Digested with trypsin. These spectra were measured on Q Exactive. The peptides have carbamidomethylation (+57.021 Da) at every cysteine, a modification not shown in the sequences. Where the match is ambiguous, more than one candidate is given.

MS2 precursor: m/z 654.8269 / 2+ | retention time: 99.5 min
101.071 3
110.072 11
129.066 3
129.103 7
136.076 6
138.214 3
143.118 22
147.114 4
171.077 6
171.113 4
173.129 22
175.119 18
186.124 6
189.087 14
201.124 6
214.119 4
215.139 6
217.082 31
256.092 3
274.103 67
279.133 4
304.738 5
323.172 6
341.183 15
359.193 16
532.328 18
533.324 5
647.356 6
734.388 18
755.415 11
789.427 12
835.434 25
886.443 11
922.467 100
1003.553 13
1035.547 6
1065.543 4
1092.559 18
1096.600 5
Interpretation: TDGISTSDIIMR (99%)
Mods: none | Elemental formula: C53H93N15O21S | Monoisotopic mass: 1307.6391 Da | Error: +0.1 ppm | Matched intensity: 70% | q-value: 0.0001 | Order taken from the database: T1-D2, I9-M11
Assignments:
101.071 3 ?
110.072 11 ?
129.066 3 ?
129.103 7 ?
136.076 6 ?
138.214 3 ?
143.118 22 int GI-CO
147.114 4 ?
171.077 6 ?
171.113 4 int GI
173.129 22 int IS-CO
175.119 18 y1
186.124 6 ?
189.087 14 a2
201.124 6 int IS
214.119 4 ?
215.139 6 ?
217.082 31 b2
256.092 3 b3-H2O
274.103 67 b3
279.133 4 ?
304.738 5 ?
323.172 6 ?
341.183 15 ?
359.193 16 int GIST
532.328 18 y4
533.324 5 ?
647.356 6 y5
734.388 18 y6
755.415 11 ?
789.427 12 ?
835.434 25 y7
886.443 11 ?
922.467 100 y8
1003.553 13 ?
1035.547 6 y9
1065.543 4 ?
1092.559 18 ?
1096.600 5 ?